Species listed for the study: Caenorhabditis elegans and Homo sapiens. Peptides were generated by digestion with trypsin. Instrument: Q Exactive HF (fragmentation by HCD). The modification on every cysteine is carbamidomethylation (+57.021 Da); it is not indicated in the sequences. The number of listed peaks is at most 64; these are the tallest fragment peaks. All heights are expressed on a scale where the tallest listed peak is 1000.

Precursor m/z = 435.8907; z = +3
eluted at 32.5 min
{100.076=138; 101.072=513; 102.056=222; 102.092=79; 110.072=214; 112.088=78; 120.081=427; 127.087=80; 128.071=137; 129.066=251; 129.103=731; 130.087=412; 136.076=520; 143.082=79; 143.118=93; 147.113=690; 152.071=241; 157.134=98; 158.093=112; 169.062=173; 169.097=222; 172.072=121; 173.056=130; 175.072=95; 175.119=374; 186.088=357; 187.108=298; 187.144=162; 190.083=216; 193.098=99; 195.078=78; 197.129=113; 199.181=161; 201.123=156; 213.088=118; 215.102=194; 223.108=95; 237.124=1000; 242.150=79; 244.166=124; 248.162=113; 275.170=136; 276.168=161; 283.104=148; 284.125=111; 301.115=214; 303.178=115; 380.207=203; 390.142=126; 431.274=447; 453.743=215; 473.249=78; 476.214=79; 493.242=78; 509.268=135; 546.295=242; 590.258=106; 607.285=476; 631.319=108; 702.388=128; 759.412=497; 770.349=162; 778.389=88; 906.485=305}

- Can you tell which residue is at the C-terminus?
  It is lysine (K).

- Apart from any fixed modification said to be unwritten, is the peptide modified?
  The answer is no.

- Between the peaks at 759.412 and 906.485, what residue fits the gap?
  They sit 147.073 apart, and that matches phenylalanine (F) (residue mass 147.068).

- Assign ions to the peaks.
  147.113 -> y1, 431.274 -> y3, 546.295 -> y4, 702.388 -> y6, 759.412 -> y7, 380.207 -> y7(2+), 906.485 -> y8, 453.743 -> y8(2+), 215.102 -> b2, 129.103 -> y1-H2O, 130.087 -> y1-NH3, 187.108 -> a2, 301.115 -> DGQ internal, 101.072 -> imm(Q), 112.088 -> imm(R-NH3), 120.081 -> imm(F)

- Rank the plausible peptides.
  VDGQFGGVDQRK
Estimated confidence: 0.99
Next best: none

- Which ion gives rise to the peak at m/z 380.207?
  m/z 380.207, ion y7(2+), the last 7 residues (GGVDQRK), charge 2+.